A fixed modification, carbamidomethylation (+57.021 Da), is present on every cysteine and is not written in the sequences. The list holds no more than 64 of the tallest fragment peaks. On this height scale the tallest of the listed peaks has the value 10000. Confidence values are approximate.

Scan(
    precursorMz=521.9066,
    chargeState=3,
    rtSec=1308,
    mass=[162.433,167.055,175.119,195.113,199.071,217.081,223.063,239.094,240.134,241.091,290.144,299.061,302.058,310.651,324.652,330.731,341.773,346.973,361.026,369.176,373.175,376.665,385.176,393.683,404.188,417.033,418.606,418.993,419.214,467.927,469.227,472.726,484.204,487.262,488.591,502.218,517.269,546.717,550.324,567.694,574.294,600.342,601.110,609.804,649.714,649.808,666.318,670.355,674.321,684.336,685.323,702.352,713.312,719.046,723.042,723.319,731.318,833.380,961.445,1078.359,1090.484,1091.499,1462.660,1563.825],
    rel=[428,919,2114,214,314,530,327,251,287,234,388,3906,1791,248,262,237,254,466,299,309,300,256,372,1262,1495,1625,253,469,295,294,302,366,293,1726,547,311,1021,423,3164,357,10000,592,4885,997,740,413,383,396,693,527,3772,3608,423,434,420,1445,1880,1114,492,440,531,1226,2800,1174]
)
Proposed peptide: TN[Deamidated]EKEQMQGLNDR 98%
Theoretical neutral mass: 1562.6995 Da | Measured neutral mass: 1562.698 Da
Labelled peaks: y1 (175.119) | b2-H2O (199.071) | b2 (217.081) | y2 (290.144) | y3 (404.188) | y4 (517.269) | y5 (574.294) | y10^2 (609.804) | y11^2 (674.321) | y6-H2O (684.336) | y6-NH3 (685.323) | y6 (702.352) | b6-H2O (713.312) | y12-NH3^2 (723.319) | b6 (731.318) | y7 (833.380) | y8 (961.445) | y9 (1090.484) | y12 (1462.660)

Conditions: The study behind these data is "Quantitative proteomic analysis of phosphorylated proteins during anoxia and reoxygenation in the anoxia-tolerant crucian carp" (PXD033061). Origin (species): Carassius carassius. Sample details: material: brain; extract: phosphopeptides (TiO2 enrichment). Enzymatic digestion was performed using trypsin. Run on Q Exactive.